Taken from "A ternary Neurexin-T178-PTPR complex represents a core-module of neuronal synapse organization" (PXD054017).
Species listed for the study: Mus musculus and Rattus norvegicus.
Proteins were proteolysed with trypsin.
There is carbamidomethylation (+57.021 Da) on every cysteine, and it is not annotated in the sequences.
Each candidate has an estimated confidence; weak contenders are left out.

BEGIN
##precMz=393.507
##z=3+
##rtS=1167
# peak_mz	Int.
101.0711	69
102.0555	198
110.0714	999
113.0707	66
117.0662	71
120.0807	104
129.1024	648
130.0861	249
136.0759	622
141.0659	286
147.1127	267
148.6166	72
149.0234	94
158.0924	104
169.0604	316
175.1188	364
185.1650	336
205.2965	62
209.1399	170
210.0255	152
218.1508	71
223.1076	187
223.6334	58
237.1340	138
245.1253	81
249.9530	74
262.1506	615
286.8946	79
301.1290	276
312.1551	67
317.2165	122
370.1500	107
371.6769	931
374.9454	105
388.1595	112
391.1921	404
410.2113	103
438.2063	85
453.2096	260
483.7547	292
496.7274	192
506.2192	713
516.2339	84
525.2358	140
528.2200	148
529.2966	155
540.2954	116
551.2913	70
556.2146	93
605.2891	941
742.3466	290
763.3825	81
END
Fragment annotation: 102.0555 a1; 110.0714 immonium H; 136.0759 immonium Y; 158.0924 y1-NH3; 169.0604 b2-H2O; 175.1188 y1; 209.1399 internal HV-CO; 237.1340 internal HV; 245.1253 y2-NH3; 262.1506 y2; 301.1290 internal YH; 370.1500 internal SYH-H2O; 371.6769 y6 2+; 388.1595 internal SYH; 391.1921 y3; 453.2096 y7 2+; 496.7274 y8 2+; 506.2192 y4; 516.2339 y9-H2O 2+; 525.2358 y9 2+; 556.2146 b5-H2O; 605.2891 y5; 742.3466 y6
Leading candidate: EGSYHVDESR
Confidence: very high, 99%
Could also be: none found
Bonds covered: 9 of 9 | Specificity: one end was not made by the enzyme | Order taken from the database: none